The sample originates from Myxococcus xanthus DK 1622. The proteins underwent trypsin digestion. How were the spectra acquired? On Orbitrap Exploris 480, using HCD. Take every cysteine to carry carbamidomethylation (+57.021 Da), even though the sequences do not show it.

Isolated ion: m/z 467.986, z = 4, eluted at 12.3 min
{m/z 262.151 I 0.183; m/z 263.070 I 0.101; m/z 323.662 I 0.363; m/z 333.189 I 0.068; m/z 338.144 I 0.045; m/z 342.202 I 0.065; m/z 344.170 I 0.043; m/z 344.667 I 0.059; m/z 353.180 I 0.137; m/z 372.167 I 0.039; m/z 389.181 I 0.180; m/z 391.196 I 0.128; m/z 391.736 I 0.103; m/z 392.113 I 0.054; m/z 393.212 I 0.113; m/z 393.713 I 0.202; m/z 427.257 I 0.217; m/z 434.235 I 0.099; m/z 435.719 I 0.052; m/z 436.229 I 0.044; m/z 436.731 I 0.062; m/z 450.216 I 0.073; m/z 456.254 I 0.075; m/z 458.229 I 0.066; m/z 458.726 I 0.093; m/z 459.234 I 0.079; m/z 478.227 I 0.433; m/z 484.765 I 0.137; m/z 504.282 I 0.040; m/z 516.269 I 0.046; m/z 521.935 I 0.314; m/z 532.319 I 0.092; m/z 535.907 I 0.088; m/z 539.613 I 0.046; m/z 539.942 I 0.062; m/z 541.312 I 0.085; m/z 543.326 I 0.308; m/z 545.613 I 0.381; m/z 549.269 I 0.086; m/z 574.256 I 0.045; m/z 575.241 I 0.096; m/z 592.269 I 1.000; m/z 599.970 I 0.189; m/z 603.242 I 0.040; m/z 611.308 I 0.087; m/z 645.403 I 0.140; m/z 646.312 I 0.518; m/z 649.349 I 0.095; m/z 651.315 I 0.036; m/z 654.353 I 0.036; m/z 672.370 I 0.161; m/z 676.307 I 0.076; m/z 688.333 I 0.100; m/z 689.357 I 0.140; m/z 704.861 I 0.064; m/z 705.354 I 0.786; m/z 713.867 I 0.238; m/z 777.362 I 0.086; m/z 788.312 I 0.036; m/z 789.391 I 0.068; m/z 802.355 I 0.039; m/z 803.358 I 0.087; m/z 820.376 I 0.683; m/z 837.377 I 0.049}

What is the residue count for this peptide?
Length: 16 residues.

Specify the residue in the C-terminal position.
Residue: arginine (R).

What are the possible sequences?
1. AYAHESELDAHLQTKR | very strong, 99%

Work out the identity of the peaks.
ion	m/z
internal AHE	338.144
internal YAH	372.167
y6^2+	391.736
y7^2+	427.257
y8^2+	484.765
y13^3+	521.935
y4	532.319
y9^2+	541.312
y14^3+	545.613
y15^3+	599.970
y5	645.403
y11^2+	649.349
y12-H2O^2+	704.861
y12-NH3^2+	705.354
y12^2+	713.867
b7	788.312

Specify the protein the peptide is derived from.
NADH-quinone oxidoreductase subunit D (nuoD, Q1D8S7), residues 16 to 31.